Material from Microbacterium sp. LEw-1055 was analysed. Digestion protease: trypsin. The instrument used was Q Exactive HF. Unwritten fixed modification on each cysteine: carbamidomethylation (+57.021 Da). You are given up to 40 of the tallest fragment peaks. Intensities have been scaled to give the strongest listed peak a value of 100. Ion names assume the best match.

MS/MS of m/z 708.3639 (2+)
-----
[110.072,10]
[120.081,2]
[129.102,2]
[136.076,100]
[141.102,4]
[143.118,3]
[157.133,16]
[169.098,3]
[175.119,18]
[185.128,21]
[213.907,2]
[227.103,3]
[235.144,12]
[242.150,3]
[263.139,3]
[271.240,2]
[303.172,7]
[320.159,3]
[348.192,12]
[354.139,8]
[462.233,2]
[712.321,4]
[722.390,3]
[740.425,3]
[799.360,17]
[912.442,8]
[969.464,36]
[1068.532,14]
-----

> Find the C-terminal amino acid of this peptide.
That is arginine (R).

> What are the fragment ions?
136.076 [immonium Y] | 157.133 [a2] | 175.119 [y1] | 185.128 [b2] | 235.144 [int. YV-CO] | 263.139 [int. YV] | 320.159 [int. YVG] | 348.192 [b3] | 462.233 [y4] | 712.321 [y6] | 799.360 [y7] | 912.442 [y8] | 969.464 [y9] | 1068.532 [y10]

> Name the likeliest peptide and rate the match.
ALYVGISSYSAER
Chance of being right: 99%
Could also be: -

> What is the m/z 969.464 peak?
You are looking at y9 at m/z 969.464, which corresponds to the last 9 residues (GISSYSAER), charge 1+.

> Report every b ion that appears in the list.
b2 and b3.

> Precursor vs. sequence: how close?
m/z (calc) = 708.3619; error = +2.8 ppm.